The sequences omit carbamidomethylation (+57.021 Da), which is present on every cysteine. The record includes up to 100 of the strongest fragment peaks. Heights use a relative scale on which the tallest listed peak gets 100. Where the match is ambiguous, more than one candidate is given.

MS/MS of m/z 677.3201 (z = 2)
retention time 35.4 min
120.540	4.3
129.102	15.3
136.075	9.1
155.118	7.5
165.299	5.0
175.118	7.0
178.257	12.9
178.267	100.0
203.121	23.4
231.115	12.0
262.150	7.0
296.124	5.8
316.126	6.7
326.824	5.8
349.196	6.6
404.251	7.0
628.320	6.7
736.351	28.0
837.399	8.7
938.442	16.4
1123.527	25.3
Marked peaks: y_6 at 736.351, y_7 at 837.399, y_8 at 938.442, y_10 at 1123.527, b_2 at 231.115, y_1-H2O at 129.102, a_2 at 203.121
Possible peptides:
1. VMGQTTPESFEK (90%)
Chemical formula: C58H92N14O21S
Precursor error: -1.9 ppm
Share of listed intensity explained: 40%
Bonds covered: 4 of 11
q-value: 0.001
Protein: A-kinase anchoring protein 12 (AKAP12, A0A2I3LMR5)
Location: 1006-1017
Measured neutral mass: 1352.626 Da

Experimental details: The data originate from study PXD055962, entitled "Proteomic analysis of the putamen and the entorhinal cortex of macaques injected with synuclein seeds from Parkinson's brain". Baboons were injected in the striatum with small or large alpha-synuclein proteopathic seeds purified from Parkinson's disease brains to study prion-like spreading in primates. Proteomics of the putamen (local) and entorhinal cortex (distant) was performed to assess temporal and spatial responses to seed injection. The sample: organism: Papio (baboon). Protease for the digest: trypsin. Instrument used: Orbitrap Fusion Lumos. Fragmentation used: HCD.